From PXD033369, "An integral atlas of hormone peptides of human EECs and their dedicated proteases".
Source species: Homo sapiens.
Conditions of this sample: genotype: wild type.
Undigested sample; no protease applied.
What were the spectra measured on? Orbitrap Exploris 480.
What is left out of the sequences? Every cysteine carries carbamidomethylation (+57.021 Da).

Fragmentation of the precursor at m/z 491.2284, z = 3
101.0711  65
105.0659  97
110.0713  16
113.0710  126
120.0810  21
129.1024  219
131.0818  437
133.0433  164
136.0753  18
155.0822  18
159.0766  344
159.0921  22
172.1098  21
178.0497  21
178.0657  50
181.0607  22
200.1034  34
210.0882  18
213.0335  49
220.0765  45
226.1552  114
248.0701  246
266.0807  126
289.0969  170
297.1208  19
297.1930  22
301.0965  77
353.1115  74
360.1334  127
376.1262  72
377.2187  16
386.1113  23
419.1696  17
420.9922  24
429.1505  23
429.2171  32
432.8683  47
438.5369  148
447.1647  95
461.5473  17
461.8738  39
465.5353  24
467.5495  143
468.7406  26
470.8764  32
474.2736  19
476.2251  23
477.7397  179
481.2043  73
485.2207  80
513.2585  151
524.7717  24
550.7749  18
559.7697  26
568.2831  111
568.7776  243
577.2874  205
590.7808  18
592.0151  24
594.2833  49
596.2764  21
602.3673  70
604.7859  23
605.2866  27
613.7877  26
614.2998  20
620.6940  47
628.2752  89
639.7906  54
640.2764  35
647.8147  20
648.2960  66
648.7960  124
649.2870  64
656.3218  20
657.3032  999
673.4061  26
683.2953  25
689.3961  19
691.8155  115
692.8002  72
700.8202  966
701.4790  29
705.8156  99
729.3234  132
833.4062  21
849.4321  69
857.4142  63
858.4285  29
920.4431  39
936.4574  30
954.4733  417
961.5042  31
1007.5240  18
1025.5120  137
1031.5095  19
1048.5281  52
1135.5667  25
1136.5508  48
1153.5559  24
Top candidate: ASCQAPKTFKSCS [99%]
Formula: C60H98N18O21S2
Error: +2.6 ppm
Bonds covered: 11 of 12
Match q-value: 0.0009
Taxon: Homo sapiens
Neutral mass: 1470.663 Da
Matched peaks:
266.0807 → y2+
353.1115 → y3+
481.2043 → y4+
628.2752 → y5+
729.3234 → y6+
857.4142 → y7+
429.2171 → y7++
954.4733 → y8+
477.7397 → y8++
1025.5120 → y9+
513.2585 → y9++
1153.5559 → y10+
577.2874 → y10++
657.3032 → y11++
438.5369 → y11+++
700.8202 → y12++
467.5495 → y12+++
159.0766 → b2+
447.1647 → b4+
248.0701 → y2-H2O+
936.4574 → y8-H2O+
1135.5667 → y10-H2O+
1136.5508 → y10-NH3+
568.2831 → y10-H2O++
568.7776 → y10-NH3++
648.2960 → y11-H2O++
648.7960 → y11-NH3++
691.8155 → y12-H2O++
301.0965 → b3-H2O+
429.1505 → b4-H2O+
131.0818 → a2+
419.1696 → a4+
485.2207 → p-H2O+++
172.1098 → internal QA-CO
200.1034 → internal QA
226.1552 → internal PK
289.0969 → internal CQ
297.1930 → internal APK
360.1334 → internal CQA
376.1262 → internal SCQ
377.2187 → internal KTF
474.2736 → internal PKTF
602.3673 → internal PKTFK
689.3961 → internal PKTFKS
101.0711 → imm(Q)
120.0810 → imm(F)
133.0433 → imm(C(cam))